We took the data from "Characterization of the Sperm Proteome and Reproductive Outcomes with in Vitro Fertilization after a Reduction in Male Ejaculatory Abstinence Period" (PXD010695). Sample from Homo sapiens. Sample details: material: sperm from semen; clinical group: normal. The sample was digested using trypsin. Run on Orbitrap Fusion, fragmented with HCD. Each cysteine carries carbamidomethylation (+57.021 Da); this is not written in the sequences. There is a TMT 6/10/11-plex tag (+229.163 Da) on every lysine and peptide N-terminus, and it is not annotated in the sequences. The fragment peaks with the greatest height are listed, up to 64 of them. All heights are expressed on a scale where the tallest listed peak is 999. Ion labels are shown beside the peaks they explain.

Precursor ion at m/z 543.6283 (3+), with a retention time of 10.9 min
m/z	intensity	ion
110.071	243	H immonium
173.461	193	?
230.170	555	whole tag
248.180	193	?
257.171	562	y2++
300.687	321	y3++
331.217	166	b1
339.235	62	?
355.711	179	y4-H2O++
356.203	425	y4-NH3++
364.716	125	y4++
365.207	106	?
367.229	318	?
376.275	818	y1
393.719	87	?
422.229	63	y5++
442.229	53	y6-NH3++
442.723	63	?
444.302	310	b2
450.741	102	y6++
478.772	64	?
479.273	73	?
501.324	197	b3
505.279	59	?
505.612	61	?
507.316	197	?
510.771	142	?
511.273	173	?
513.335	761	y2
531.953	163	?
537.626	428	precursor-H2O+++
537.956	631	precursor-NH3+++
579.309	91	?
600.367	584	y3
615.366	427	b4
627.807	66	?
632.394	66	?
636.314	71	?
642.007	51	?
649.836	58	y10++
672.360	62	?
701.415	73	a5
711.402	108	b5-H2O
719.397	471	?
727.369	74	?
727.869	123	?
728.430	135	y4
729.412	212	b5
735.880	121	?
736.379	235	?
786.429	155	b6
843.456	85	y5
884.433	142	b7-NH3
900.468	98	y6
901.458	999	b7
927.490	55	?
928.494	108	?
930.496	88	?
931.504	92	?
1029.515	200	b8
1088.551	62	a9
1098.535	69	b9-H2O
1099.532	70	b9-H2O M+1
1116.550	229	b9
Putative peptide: TIGNNGDQSHK
ID confidence: 90%
Mods: only the fixed ones | Molecular formula: C62[13C]8H115N19[15N]2O23 | Source protein: Dehydrogenase/reductase SDR family member 7 (DHRS7, Q9Y394) | Taxon: Homo sapiens | Observed mass: 1627.863 Da | Order not fixed by the main ion series: none